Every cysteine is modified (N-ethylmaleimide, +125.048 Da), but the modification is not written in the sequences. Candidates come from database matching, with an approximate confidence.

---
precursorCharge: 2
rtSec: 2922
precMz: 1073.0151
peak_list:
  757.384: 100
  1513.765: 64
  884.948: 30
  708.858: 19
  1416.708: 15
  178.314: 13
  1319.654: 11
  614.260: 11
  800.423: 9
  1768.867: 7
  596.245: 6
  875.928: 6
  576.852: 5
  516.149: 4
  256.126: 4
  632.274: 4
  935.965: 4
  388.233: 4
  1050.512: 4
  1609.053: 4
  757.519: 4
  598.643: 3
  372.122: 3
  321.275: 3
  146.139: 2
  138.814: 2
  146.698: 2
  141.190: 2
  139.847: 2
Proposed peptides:
1) MSSAPGTPPPATSYPSVEAAAR 0.90
Modified residues: none; Elemental formula: C92H145N25O32S; Error: -2.4 ppm; Matched intensity: 81%; Backbone bonds with an ion: 7 of 21; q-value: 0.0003; Order not fixed by the main ion series: M1-A4, P5-T7, P10-T12, S13-Y14, P15-E18, A19-R22
Identified fragments: 388.233: y4, 800.423: y8, 1050.512: y10, 1319.654: y13, 1416.708: y14, 708.858: y14++, 1513.765: y15, 757.384: y15++, 1768.867: y18, 884.948: y18++, 632.274: b7, 875.928: y18-H2O++, 614.260: b7-H2O

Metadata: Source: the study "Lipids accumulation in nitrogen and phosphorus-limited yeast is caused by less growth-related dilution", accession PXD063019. Organisms in this study: Yarrowia lipolytica and Rhodotorula toruloides. Experimental condition: strain: IFO0880; material: cells; method: label-free data-dependent acquisition, Orbitrap Fusion Lumos. The protein sample was treated with trypsin for digestion. Fragmentation was carried out by HCD.